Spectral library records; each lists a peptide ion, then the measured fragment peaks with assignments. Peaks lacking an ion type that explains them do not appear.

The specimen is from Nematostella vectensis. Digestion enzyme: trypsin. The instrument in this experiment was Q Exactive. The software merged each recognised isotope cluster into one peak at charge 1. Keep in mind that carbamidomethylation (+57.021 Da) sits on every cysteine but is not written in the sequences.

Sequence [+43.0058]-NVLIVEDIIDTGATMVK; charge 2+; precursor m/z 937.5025
Masse 129.102 Int. 5 "y1-H2O"
Masse 130.086 Int. 3 "y1-NH3"
Masse 147.113 Int. 5 "y1"
Masse 158.056 Int. 29 "b1"
Masse 173.093 Int. 4 "int(AT)"
Masse 257.124 Int. 75 "b2"
Masse 342.208 Int. 13 "a3"
Masse 370.208 Int. 100 "b3"
Masse 377.220 Int. 3 "y3"
Masse 478.270 Int. 5 "y4"
Masse 483.293 Int. 55 "b4"
Masse 549.309 Int. 4 "y5"
Masse 582.359 Int. 20 "b5"
Masse 606.324 Int. 12 "y6"
Masse 707.372 Int. 15 "y7"
Masse 822.402 Int. 14 "y8"
Masse 826.436 Int. 3 "b7"
Masse 935.488 Int. 18 "y9"
Masse 1048.566 Int. 5 "y10"
Masse 1163.595 Int. 24 "y11"
Masse 1292.641 Int. 19 "y12"
Masse 1391.713 Int. 27 "y13"
Masse 1504.787 Int. 6 "y14"
Confidence: very likely

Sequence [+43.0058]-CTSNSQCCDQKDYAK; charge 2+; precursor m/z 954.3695
Masse 133.043 Int. 21 "immonium C(cam)"
Masse 136.075 Int. 8 "immonium Y"
Masse 147.113 Int. 36 "y1"
Masse 176.049 Int. 30 "a1"
Masse 200.139 Int. 5 "y2-H2O"
Masse 202.082 Int. 7 "int(SN)"
Masse 204.044 Int. 49 "b1"
Masse 218.150 Int. 35 "y2"
Masse 287.081 Int. 4 "b2-H2O"
Masse 305.091 Int. 21 "b2"
Masse 374.112 Int. 19 "b3-H2O"
Masse 381.213 Int. 55 "y3"
Masse 390.162 Int. 4 "int(TSNS)"
Masse 488.151 Int. 7 "b4-H2O"
Masse 496.240 Int. 35 "y4"
Masse 564.157 Int. 6 "int(QCCD)"
Masse 576.169 Int. 4 "b5-NH3"
Masse 593.201 Int. 4 "b5"
Masse 624.335 Int. 23 "y5"
Masse 734.381 Int. 5 "y6-H2O"
Masse 735.365 Int. 8 "y6-NH3"
Masse 752.395 Int. 28 "y6"
Masse 867.416 Int. 7 "y7"
Masse 1027.447 Int. 26 "y8"
Masse 1170.448 Int. 7 "y9-NH3"
Masse 1187.480 Int. 51 "y9"
Masse 1298.510 Int. 11 "y10-NH3"
Masse 1315.525 Int. 7 "y10"
Masse 1402.575 Int. 48 "y11"
Masse 1603.642 Int. 29 "y13"
Masse 1704.691 Int. 49 "y14"
Masse 1907.717 Int. 100 "precursor"
Confidence: very likely